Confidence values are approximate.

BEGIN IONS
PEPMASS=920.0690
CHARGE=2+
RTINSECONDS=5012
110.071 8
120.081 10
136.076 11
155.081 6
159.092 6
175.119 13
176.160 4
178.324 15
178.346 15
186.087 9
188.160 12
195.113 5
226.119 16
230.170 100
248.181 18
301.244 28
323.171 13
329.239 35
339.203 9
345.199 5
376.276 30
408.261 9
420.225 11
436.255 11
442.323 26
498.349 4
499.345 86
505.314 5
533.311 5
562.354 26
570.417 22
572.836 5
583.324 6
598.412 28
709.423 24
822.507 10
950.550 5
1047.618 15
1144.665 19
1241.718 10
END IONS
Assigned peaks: 120.081 -> F immonium, 159.092 -> W immonium, 195.113 -> int PP, 226.119 -> int PQ, 230.170 -> whole tag, 301.244 -> a1, 323.171 -> int PPQ, 329.239 -> b1, 339.203 -> int PQI, 376.276 -> y1, 420.225 -> int PPPQ, 436.255 -> int PPQI, 442.323 -> b2, 499.345 -> b3, 533.311 -> int PPPQI, 562.354 -> y2, 570.417 -> a4, 572.836 -> y7^2, 583.324 -> int PPQIF, 598.412 -> b4, 709.423 -> y3, 822.507 -> y4, 1047.618 -> y6, 1144.665 -> y7, 1241.718 -> y8
Matches:
1) [+229.1629]-VLGVPPPQIFWK[+229.1629] 99%
Modified residues: a TMT 6/10/11-plex tag on the N-terminus and a TMT 6/10/11-plex tag on K12
Formula: C86[13C]8H145N17[15N]2O18
Calculated mass: 1838.1224 Da
Precursor error: +0.6 ppm
Intensity explained: 80%
Bonds covered: 10 of 11
Residues the ladder does not order: P7-Q8

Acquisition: organism=Homo sapiens. Recorded for this sample: material: lower extremity artery. The protease here was trypsin. Instrument: TripleTOF 5600 (fragmentation by HCD).